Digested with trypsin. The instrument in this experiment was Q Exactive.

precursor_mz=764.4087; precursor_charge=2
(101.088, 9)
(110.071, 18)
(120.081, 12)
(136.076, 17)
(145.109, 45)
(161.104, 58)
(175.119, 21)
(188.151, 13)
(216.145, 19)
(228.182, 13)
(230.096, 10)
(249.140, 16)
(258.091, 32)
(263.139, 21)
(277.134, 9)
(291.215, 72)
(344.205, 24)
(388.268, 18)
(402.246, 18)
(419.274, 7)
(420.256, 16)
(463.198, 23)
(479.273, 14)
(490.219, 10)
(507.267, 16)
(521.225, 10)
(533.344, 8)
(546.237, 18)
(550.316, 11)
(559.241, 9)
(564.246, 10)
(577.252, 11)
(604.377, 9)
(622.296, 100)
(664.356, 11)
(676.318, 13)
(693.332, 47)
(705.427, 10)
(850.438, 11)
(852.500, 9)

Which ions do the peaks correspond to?
291.215 y1 +K(itraq4), 420.256 y2 +E, 533.344 y3 +L, 604.377 y4 +A, 705.427 y5 +T, 852.500 y6 +F, 216.145 b1 +(itraq4)-A, 490.219 b3 +C(cam)N, 577.252 b4 +S, 676.318 b5 +V, 402.246 y2-H2O, 559.241 b4-H2O, 188.151 a1, 120.081 imm(F), 145.109 whole tag

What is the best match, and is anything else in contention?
{"(itraq4)-AC(cam)NSVFTALEK(itraq4)": "near certain"}

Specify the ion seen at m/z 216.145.
m/z 216.145 is b1: the first residue (A), charge 1+.

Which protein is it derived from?
High affinity cAMP-specific and IBMX-insensitive 3',5'-cyclic phosphodiesterase 8A (Pde8a, O88502), residues 209 to 219.